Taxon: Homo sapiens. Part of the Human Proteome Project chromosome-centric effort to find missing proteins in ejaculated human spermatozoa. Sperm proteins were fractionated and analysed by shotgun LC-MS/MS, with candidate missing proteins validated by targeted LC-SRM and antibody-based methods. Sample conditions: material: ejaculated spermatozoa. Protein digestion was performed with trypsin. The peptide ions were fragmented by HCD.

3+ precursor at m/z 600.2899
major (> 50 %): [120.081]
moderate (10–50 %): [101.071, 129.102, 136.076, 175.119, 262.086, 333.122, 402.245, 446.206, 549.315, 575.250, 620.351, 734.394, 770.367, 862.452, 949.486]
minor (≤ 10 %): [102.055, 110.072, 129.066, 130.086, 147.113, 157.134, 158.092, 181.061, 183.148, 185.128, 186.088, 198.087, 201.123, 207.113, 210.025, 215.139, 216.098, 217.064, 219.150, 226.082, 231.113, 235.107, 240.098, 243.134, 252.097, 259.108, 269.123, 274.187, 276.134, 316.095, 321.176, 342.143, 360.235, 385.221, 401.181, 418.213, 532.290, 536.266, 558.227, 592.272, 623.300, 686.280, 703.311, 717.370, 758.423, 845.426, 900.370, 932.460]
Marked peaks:
101.071  imm(Q)
102.055  imm(E)
120.081  imm(F)
157.134  internal AL-28
158.092  y1-17
175.119  y1
185.128  internal AL
186.088  internal NA
198.087  b2-64
207.113  internal FS-28
215.139  internal LE-28
216.098  internal SQ
235.107  internal FS
243.134  internal LE
262.086  b2
269.123  b3-64
274.187  y2
276.134  internal QF
316.095  b3-17
333.122  b3
385.221  y3-17
401.181  internal SQNA
402.245  y3
418.213  a4
446.206  b4
532.290  y4-17
549.315  y4
558.227  b5-17
575.250  b5
620.351  y5
686.280  b6-17
703.311  b6
717.370  y6-17
734.394  y6
845.426  y7-17
862.452  y7
932.460  y8-17
949.486  y8
Ranking:
1. M[+15.9949]NALEQFSQNAFQVR: 0.99
Calculated mass: 1797.8468 Da | Intensity explained: 77% | Bonds covered: 13 of 14 | Protein match: EF-hand calcium-binding domain-containing protein 5 (EFCAB5, A4FU69) | Residues: 855-869 | Residues whose order the peaks leave open: M1-N2